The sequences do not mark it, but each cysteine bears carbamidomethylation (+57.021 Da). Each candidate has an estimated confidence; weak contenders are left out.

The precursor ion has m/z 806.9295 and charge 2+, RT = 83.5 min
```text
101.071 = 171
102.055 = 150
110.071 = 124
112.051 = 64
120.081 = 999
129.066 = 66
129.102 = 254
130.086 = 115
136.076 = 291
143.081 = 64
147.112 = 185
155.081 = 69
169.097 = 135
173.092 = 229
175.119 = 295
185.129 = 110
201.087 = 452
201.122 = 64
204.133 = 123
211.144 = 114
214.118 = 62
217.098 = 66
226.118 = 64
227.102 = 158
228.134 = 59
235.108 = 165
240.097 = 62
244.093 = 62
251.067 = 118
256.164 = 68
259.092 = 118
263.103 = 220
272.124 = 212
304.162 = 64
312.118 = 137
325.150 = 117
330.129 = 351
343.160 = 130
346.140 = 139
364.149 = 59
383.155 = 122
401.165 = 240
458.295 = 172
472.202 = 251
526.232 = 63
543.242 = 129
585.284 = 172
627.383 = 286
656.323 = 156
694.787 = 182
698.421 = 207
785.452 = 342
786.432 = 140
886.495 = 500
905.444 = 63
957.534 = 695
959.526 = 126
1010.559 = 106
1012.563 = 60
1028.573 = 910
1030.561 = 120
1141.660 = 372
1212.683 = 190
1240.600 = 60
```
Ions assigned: 175.119 (y1), 304.162 (y2), 627.383 (y5), 698.421 (y6), 785.452 (y7), 886.495 (y8), 957.534 (y9), 1028.573 (y10), 1141.660 (y11), 1212.683 (y12), 201.087 (b2), 330.129 (b3), 401.165 (b4), 472.202 (b5), 585.284 (b6), 656.323 (b7), 1010.559 (y10-H2O), 312.118 (b3-H2O), 383.155 (b4-H2O), 173.092 (a2), 143.081 (internal-AA), 169.097 (internal-AP), 185.129 (internal-AL), 211.144 (internal-PL), 256.164 (internal-AAL), 259.092 (internal-EE), 272.124 (internal-EAA), 102.055 (imm(E))
First choice: AEEAALAATSAPLIER
Confidence in the match: near certain, 99%
Molecular formula: C69H117N19O25
Matched intensity: 58%
Bond coverage: 12 of 15
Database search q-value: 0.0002
Observed mass: 1611.844 Da
Order taken from the database: A1-E2, P12-I14

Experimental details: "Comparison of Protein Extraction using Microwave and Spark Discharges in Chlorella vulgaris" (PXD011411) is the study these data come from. This sample is of Chlorella vulgaris origin. Recorded for this sample: material: whole cells; treatment: spark discharge; extract: pellet; time: directly processed. The proteins had been digested by trypsin. The instrument in this experiment was Q Exactive; ions were fragmented by HCD.